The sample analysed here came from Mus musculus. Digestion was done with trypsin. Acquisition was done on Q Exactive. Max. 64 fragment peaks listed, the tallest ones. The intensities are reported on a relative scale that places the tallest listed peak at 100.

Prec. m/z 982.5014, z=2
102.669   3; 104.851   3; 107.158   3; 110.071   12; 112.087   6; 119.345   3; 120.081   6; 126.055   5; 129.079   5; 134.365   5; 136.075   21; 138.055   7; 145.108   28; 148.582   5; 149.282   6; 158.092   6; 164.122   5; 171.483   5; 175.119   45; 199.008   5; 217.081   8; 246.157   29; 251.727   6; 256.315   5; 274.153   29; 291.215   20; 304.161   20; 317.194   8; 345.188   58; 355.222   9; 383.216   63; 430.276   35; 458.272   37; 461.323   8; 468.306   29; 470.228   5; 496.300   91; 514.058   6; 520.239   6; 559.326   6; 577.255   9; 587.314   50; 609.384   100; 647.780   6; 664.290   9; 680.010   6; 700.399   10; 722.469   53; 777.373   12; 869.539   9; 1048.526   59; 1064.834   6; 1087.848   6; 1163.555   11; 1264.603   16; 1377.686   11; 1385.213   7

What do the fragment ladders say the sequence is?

With a charge of 2+, the precursor at m/z 982.5014 amounts to 1962.988 Da as a neutral molecule.

y ions read from the C-terminal end; the starting point is water plus a proton (19.018):
y1 175.119: +156.101 = R
y2 304.161: +129.042 = E
y4 520.239: +216.078 = a gap that may be D + T, or E + S (this step gives no order)
y5 577.255: +57.016 = G
y6 664.290: +87.035 = S
y7 777.373: +113.083 = L/I
y ion 1048.526: +271.153 = an unread stretch
y ion 1163.555: +115.029 = D
y ion 1264.603: +101.048 = T
y ion 1377.686: +113.083 = L/I
From the last y ion to the whole peptide (MH+): 586.31 = an unread stretch

In the b series, reading runs from the N-terminus and begins at a proton (1.007):
b1 274.153: +273.146 = E with the terminal +144.10
b2 345.188: +71.035 = A
b3 458.272: +113.084 = L/I
b4 587.314: +129.042 = E
b5 700.399: +113.085 = L/I

Putting the steps together: (itraq4)-EALELTD<gap 271.153>LSG<gap 216.078>ER. This is not a full sequence. L stands for leucine or isoleucine, which have the same mass.

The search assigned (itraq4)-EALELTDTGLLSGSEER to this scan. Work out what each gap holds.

The gap of 271.153 is TGL, calculated 271.153.
The gap of 216.078 is SE, calculated 216.075.
Calculated mass 1962.987 Da; observed 1962.988 Da.

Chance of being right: 0.99
Peak labels:
175.119	y1+
304.161	y2+
520.239	y4+
577.255	y5+
664.290	y6+
777.373	y7+
1048.526	y10+
1163.555	y11+
1264.603	y12+
1377.686	y13+
274.153	b1+
345.188	b2+
458.272	b3+
587.314	b4+
700.399	b5+
158.092	y1-NH3+
246.157	a1+
317.194	a2+
430.276	a3+
217.081	int. TD
112.087	imm(R-NH3)
145.108	intact tag